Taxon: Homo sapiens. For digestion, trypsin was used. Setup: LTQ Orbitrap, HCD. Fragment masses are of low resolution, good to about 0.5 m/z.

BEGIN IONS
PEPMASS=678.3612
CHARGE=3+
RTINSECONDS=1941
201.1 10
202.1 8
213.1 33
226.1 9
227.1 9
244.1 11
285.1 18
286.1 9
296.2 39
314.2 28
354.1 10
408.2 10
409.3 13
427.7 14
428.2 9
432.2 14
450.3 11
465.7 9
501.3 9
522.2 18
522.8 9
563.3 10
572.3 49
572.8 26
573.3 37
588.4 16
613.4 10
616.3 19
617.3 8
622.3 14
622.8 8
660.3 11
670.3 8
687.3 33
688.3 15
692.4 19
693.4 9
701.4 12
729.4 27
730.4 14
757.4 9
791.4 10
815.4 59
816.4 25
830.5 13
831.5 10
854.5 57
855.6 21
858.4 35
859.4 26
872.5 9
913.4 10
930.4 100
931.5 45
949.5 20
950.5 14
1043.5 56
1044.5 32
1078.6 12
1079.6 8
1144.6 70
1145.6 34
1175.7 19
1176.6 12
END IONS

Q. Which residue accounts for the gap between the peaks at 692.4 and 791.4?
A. That is a gap of 99.0, so it matches valine (V) (residue mass 99.1).

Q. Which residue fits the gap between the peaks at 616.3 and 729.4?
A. Observed 113.1, residue mass 113.1, matched to leucine or isoleucine (L/I).

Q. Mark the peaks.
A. 930.4: b(17)++; 858.4: b(8); 729.4: b(7); 949.5: y(8); 616.3: b(6); 692.4: y(5); 1175.7: y(10); 588.4: y(10)++ or a(6); 950.5: y(8) M+1; 730.4: b(7) M+1; 830.5: a(8); 1176.6: y(10) M+1; 701.4: a(7); 1078.6: y(9); 450.3: y(3); 791.4: y(6); 563.3: y(4); 693.4: y(5) M+1; 617.3: b(6) M+1; 1079.6: y(9) M+1

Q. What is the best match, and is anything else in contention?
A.
- ESRGSVLEPEGTVEIKFR - 0.99

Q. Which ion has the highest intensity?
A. m/z 930.4 is b(17)++: the first 17 residues (ESRGSVLEPEGTVEIKF), charge 2+.

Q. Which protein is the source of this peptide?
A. Acetyl-CoA carboxylase 1 (ACACA, Q13085), residues 2112 to 2129.